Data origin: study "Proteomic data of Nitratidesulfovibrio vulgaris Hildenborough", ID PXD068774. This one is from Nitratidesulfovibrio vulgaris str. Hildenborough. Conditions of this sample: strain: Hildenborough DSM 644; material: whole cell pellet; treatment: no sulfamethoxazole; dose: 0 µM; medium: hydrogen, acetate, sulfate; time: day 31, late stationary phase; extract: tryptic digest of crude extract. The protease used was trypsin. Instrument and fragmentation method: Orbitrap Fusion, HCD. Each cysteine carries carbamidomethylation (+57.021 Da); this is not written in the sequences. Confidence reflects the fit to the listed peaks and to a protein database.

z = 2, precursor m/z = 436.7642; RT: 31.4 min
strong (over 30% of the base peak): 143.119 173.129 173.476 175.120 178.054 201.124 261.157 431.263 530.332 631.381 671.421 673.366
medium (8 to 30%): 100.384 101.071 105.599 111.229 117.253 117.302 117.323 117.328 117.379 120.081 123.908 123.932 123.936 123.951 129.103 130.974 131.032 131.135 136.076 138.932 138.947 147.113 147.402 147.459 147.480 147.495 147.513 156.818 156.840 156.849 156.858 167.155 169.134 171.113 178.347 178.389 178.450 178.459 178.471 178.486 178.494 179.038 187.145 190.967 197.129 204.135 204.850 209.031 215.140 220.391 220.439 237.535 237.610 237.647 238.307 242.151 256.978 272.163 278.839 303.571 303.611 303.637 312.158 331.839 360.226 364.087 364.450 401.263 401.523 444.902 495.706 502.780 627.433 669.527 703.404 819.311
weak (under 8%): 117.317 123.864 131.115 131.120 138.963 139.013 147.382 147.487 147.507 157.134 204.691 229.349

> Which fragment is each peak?
mz,ion
101.071,a2
129.103,y1-H2O
147.113,y1
204.135,y2
242.151,b3
261.157,y3
272.163,internal TVA
360.226,y4
431.263,y5
530.332,y6
631.381,y7

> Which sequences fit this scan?
GAITVAVGGK
Reliability: 99%